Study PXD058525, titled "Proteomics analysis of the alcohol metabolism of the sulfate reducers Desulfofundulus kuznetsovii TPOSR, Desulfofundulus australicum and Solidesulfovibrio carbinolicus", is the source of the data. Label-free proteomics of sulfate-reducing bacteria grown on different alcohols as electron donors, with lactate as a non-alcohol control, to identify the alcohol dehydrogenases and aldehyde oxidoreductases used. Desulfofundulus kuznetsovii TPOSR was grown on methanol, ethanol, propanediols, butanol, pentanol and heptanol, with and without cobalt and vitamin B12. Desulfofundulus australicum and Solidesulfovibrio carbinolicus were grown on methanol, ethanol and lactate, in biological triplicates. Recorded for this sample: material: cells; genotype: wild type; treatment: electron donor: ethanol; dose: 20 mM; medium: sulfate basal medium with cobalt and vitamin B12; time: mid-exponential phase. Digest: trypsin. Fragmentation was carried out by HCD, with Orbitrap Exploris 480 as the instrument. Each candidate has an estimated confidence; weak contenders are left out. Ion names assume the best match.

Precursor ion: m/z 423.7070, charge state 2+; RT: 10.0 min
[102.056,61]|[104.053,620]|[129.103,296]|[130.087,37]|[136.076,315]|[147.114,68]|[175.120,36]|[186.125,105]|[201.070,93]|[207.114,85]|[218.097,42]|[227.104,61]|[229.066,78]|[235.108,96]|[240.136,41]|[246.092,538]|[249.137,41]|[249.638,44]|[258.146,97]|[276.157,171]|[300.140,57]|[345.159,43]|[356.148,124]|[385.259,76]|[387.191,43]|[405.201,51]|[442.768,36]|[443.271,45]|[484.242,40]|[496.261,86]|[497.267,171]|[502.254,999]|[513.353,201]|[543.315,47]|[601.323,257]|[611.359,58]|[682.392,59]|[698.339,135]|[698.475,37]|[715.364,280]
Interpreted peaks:
m/z 102.056: immonium E
m/z 104.053: immonium M
m/z 129.103: y1-H2O
m/z 130.087: y1-NH3
m/z 147.114: y1
m/z 218.097: a2
m/z 227.104: int(PE)
m/z 229.066: b2-NH3
m/z 246.092: b2
m/z 258.146: y2-H2O
m/z 276.157: y2
m/z 345.159: b3
m/z 356.148: int(PEE)
m/z 387.191: y3-H2O
m/z 405.201: y3
m/z 484.242: y4-H2O
m/z 502.254: y4
m/z 601.323: y5
m/z 698.339: y6-NH3
m/z 715.364: y6
Sequence: MNVPEEK
Conf.: 99%
Not ruled out: n/a
Chemical formula: C35H59N9O13S
Calculated monoisotopic mass: 845.3953 Da
Precursor mass error: +4.9 ppm
From protein: ATP phosphoribosyltransferase (hisG, A0A4P6HH31)